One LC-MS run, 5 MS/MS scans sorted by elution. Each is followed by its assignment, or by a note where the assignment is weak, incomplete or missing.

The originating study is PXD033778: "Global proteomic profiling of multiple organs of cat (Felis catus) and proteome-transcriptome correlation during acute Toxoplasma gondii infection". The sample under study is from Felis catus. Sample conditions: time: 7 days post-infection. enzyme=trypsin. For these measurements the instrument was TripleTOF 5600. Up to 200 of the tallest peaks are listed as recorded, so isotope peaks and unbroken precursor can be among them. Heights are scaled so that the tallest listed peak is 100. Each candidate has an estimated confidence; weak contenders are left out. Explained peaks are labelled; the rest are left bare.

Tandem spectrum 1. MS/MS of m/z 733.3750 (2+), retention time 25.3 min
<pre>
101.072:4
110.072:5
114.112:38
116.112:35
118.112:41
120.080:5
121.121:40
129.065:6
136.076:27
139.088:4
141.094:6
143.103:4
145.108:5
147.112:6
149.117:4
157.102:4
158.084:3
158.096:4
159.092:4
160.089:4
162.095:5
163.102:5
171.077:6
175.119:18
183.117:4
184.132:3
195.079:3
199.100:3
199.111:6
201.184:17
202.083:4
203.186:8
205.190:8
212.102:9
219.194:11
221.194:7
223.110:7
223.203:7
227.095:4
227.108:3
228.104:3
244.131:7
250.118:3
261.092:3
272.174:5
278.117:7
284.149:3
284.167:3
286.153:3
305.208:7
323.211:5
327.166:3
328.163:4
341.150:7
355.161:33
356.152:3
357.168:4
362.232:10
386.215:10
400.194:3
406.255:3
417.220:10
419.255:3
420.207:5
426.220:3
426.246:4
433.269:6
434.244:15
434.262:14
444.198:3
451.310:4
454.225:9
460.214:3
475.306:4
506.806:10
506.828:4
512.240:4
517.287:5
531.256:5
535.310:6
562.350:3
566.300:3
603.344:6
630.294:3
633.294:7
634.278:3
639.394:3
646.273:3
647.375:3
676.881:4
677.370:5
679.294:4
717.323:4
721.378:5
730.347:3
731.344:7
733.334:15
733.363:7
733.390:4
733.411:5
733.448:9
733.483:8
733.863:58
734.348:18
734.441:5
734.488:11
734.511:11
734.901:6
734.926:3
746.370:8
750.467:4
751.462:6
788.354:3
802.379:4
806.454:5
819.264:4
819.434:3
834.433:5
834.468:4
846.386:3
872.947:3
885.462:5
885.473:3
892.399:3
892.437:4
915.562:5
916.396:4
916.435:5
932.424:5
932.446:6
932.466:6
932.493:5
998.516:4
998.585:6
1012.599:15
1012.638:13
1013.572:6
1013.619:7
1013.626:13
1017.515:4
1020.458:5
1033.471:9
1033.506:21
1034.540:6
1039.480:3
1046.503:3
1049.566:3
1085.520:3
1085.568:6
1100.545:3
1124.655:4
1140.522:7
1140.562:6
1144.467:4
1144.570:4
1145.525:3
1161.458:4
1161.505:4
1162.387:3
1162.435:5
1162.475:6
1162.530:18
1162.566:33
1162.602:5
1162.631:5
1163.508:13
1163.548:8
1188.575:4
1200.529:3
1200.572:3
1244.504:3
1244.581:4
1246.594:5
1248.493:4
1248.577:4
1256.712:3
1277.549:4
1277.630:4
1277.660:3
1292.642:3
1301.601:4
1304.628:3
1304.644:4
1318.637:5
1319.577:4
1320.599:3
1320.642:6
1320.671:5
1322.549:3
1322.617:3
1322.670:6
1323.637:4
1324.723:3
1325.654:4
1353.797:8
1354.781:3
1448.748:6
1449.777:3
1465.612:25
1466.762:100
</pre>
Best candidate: no reliable match

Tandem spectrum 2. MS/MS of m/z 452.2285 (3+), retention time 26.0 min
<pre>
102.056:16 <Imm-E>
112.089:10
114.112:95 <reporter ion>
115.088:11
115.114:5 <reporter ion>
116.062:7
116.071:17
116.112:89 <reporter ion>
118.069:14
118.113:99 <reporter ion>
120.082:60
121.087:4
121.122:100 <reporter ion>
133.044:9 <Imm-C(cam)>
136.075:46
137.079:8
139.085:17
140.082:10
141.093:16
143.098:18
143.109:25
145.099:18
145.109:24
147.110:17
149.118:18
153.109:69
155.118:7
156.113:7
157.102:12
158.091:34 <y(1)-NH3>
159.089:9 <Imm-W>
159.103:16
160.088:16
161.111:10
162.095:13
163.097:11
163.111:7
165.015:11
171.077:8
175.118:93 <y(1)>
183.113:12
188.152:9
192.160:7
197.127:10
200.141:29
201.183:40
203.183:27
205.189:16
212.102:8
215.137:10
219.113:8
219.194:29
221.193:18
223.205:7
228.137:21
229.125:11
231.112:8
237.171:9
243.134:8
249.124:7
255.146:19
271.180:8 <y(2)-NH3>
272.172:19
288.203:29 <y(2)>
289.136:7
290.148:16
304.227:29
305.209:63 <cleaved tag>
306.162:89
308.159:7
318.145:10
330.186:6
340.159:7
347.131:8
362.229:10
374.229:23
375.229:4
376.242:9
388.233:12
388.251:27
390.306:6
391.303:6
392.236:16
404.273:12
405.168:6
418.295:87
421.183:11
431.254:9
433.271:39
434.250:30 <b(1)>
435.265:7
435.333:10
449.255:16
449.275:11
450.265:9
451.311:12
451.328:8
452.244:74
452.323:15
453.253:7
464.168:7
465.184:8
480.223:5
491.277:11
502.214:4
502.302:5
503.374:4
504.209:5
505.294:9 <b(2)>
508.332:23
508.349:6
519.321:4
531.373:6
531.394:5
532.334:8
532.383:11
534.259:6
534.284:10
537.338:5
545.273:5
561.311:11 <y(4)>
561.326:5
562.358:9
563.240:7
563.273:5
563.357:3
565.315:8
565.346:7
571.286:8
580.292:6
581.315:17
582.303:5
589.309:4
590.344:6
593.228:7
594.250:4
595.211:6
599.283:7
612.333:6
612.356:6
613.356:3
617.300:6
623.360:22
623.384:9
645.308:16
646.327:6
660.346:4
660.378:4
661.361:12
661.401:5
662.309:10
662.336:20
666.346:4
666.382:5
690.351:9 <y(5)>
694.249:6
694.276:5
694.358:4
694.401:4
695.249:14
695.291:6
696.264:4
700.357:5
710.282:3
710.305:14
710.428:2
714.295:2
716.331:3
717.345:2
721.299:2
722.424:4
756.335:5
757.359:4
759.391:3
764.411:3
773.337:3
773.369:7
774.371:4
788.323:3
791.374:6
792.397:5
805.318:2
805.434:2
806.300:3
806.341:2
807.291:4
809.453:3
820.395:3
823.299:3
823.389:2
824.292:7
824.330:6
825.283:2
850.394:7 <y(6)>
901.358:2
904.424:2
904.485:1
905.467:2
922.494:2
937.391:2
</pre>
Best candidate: [iTRAQ8plex]-EAC[Carbamidomethyl]ESWLR 70% or another sequence or form 30%

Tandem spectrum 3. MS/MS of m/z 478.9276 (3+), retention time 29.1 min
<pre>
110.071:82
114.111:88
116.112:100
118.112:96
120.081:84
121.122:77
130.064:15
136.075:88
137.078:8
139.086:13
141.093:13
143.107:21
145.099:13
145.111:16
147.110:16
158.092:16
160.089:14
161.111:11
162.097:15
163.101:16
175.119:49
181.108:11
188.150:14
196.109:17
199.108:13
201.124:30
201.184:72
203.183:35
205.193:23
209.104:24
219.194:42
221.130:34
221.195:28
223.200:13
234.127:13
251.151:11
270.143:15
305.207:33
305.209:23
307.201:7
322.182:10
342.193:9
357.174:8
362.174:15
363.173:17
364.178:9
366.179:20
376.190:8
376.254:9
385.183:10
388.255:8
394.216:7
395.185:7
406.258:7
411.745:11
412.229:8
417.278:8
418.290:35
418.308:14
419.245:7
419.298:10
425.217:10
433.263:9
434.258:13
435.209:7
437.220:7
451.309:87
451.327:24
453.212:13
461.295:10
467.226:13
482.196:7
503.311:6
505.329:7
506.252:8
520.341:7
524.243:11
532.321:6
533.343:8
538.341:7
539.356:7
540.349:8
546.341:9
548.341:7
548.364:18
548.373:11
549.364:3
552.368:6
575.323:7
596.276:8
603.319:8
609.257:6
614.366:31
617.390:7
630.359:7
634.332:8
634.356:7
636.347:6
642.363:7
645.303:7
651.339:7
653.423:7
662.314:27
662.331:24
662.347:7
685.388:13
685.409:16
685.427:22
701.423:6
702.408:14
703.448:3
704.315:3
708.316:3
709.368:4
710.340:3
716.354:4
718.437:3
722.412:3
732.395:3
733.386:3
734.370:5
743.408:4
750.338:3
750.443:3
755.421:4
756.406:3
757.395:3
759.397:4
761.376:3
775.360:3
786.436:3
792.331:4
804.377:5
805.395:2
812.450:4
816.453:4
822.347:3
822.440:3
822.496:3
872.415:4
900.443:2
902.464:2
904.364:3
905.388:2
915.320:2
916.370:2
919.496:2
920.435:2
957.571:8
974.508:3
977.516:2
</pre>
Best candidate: unassigned

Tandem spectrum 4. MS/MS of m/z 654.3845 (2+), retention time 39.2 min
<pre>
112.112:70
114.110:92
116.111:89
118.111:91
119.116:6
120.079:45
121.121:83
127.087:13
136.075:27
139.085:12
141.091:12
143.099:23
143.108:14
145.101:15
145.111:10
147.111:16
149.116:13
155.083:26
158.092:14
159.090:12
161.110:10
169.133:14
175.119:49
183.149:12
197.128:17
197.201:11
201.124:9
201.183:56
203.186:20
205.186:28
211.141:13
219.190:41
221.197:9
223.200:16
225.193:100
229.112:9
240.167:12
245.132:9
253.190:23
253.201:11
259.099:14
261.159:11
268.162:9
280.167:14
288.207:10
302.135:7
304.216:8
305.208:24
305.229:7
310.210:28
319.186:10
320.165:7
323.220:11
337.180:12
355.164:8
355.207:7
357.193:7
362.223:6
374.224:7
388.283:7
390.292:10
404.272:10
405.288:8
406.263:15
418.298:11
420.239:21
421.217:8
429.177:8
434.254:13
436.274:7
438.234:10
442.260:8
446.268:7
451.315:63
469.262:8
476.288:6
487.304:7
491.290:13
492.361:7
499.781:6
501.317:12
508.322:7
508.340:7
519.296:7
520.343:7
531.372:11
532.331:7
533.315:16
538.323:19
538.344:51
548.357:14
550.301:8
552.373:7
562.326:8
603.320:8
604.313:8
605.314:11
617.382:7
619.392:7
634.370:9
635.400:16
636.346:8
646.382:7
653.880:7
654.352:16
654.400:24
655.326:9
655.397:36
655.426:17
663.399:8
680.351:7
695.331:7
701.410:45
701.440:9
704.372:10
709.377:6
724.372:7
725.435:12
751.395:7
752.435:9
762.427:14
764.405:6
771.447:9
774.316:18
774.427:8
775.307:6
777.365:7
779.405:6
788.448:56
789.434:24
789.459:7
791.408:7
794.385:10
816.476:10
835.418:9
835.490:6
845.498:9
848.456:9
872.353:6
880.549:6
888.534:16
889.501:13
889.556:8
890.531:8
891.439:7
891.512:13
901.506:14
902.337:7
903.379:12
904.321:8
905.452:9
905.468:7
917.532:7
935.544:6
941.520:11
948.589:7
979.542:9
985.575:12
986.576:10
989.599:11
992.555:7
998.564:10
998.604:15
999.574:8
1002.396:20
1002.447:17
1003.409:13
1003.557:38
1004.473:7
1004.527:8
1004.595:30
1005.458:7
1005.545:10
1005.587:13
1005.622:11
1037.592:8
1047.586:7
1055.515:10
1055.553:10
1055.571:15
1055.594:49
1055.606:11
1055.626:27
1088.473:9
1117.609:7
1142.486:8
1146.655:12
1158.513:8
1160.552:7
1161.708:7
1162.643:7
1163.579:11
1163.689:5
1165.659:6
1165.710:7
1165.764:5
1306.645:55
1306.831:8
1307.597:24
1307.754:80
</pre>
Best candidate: not identified

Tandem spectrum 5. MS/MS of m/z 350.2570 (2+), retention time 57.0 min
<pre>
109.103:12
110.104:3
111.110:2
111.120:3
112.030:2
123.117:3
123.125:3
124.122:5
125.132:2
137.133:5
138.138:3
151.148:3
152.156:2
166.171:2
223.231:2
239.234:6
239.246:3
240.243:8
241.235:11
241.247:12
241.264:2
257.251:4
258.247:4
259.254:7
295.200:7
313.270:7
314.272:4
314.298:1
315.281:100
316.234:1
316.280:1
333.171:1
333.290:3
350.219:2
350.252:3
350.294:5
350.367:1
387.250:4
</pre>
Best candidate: none found